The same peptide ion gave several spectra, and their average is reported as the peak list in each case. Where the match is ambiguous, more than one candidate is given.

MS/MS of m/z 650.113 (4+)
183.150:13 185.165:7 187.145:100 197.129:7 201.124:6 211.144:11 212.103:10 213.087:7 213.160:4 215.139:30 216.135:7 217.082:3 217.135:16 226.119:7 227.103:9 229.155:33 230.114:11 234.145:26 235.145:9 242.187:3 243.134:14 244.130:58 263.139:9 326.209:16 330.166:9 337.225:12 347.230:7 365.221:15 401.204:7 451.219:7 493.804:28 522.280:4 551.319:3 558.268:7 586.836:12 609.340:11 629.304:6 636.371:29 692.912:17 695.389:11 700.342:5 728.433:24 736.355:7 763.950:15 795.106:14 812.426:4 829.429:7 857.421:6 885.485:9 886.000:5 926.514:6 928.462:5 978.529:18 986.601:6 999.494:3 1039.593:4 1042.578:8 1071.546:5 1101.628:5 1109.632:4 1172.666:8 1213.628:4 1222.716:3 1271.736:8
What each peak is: 234.145: y2 +SK, 347.230: y3 +L, 986.601: y9, 493.804: y9(2+), 1101.628: y10 +D, 551.319: y10(2+), 1172.666: y11 +A, 586.836: y11(2+), 1271.736: y12 +V, 636.371: y12(2+), 692.912: y13(2+) +I, 728.433: y14(2+) +A, 763.950: y15(2+) +A, 978.529: y19(2+), 1042.578: y20(2+) +K, 695.389: y20(3+), 795.106: y23(3+) +DAI, 215.139: b2 +TL, 330.166: b3 +D, 401.204: b4 +A, 1071.546: b10, 1213.628: b12 +AA, 216.135: y2-H2O, 197.129: b2-H2O, 187.145: a2, 185.165: internal IV-CO, 201.124: internal LS, 213.160: internal IV, 242.187: internal IK, 235.145: y2 13C
Possible identities:
#1 TLDAIKGEGWAAIVADLRGEALLSK (confidence 0.99)
Modifications: none
Formula: C116H193N31O36
Calculated monoisotopic mass: 2596.4225 Da
Intensity explained: 56%
Bonds covered: 14 of 24
Residues whose order the peaks leave open: T1-L2, G7-W10, L17-L22, S24-K25

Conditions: The sample derives from Escherichia coli. Fragmentation mode: HCD.